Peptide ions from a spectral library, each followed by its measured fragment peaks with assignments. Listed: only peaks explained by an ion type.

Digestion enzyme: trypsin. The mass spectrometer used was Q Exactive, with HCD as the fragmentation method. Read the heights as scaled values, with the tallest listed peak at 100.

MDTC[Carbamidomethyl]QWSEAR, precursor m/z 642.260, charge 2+
330.110	12	b3-H2O
348.122	25	b3
462.231	84	y4
648.309	100	y5
758.355	19	y6-H2O
759.342	26	y6-NH3
776.364	84	y6
936.395	63	y7
1037.442	67	y8
1152.463	45	y9
Assignment confidence: 99%